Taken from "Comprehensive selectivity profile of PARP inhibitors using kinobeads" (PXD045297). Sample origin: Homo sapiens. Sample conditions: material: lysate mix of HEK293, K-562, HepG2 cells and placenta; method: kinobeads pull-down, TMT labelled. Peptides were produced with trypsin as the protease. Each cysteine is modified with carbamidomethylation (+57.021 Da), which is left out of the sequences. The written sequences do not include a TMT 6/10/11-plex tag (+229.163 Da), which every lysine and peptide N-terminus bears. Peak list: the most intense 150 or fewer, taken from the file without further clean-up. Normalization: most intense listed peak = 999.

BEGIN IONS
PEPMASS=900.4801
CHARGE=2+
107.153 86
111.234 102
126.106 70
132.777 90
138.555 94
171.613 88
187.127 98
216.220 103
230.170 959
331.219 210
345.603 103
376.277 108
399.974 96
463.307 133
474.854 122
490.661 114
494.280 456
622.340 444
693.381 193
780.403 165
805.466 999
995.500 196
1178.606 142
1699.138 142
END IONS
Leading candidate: TYQASSQPGSTSK, probability 0.99
Modified residues: only the fixed ones
Calculated monoisotopic mass: 1798.9467 Da
Explained intensity: 75%
Protein: Cyclin-dependent kinase-like 5 (CDKL5, O76039)
Residues: 383-395
Organism: Homo sapiens
Measured neutral mass: 1798.946 Da
Assignments: tag ion 230.170, b1+ 331.219, y1+ 376.277, y2+ 463.307, b2+ 494.280, b3+ 622.340, b4+ 693.381, b5+ 780.403, y6+ 805.466, b7+ 995.500, y10+ 1178.606